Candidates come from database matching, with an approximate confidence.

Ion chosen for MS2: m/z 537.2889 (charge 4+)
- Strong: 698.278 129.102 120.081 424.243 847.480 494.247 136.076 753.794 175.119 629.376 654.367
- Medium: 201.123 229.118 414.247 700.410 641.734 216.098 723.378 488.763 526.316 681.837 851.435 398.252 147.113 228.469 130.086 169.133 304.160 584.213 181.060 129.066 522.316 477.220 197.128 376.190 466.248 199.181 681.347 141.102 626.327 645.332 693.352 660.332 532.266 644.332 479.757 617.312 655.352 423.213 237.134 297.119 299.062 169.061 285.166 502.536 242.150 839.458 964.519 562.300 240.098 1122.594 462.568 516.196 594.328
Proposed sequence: RQLQQLQEGTLQEYQKR, very strong
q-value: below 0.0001 | Precursor neutral mass: 2145.126 Da | Order taken from the database: R1-Q2, L6-Q7, G9-T10, Y14-K16
Assignments: 136.076 is imm Y, 175.119 is y1, 285.166 is b2, 398.252 is b3, 414.247 is y3-NH3, 466.248 is y15⁴⁺, 594.328 is y4, 617.312 is y10-H2O²⁺, 626.327 is y10²⁺, 654.367 is b5, 681.347 is y11-H2O²⁺, 681.837 is y11-NH3²⁺, 723.378 is y5, 851.435 is y6, 964.519 is y7, 1122.594 is y9

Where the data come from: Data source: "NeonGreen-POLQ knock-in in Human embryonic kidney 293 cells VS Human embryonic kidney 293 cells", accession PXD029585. Sample: Homo sapiens. Sample conditions: strain: HEK-293T; material: nuclear extract; extract: mNeonGreen-Trap immunoprecipitation. The peptides come from proteins digested with trypsin. Peptides were fragmented with HCD and the spectra were recorded on Orbitrap Exploris 480.